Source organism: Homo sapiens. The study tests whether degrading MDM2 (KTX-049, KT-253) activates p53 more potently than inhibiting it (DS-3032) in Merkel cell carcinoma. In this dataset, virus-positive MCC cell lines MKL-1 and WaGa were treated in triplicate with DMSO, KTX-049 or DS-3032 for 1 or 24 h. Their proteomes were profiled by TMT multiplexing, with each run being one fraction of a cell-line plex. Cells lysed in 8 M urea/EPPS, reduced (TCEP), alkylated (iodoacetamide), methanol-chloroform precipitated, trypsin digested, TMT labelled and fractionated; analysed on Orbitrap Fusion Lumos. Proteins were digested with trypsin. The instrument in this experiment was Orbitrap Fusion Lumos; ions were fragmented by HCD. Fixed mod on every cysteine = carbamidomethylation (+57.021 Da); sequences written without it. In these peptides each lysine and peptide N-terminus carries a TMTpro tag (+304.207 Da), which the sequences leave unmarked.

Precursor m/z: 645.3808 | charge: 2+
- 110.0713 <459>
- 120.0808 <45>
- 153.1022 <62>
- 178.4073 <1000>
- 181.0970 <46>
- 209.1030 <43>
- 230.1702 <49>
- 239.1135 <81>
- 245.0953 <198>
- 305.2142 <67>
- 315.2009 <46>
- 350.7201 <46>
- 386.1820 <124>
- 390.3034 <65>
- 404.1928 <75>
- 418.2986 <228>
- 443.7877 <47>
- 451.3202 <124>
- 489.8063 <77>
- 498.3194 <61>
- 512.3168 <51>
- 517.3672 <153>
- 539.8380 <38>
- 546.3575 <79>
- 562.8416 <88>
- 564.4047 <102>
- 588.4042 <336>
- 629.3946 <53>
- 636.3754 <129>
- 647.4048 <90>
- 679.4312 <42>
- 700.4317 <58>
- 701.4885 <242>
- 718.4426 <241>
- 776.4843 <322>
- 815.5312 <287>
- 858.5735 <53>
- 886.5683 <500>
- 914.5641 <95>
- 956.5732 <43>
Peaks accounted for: 404.1928 = y3, 418.2986 = b1, 517.3672 = b2, 588.4042 = b3, 701.4885 = b4, 815.5312 = b5, 886.5683 = b6, 512.3168 = b7++, 562.8416 = b8++, 386.1820 = y3-H2O, 390.3034 = a1, 858.5735 = a6, 636.3754 = p-H2O++, 209.1030 = int. AH, 239.1135 = int. HT, 110.0713 = Imm-H, 120.0808 = Imm-F, 305.2142 = intact tag
Candidate: IVALNAHTF
Confidence: 0.99
Elemental formula: C54[13C]7H97N13[15N]2O15 | Theoretical neutral mass: 1288.7464 Da | Error: +0.5 ppm | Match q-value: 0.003 | Measured neutral mass: 1288.747 Da | Order not shown by the fragments: none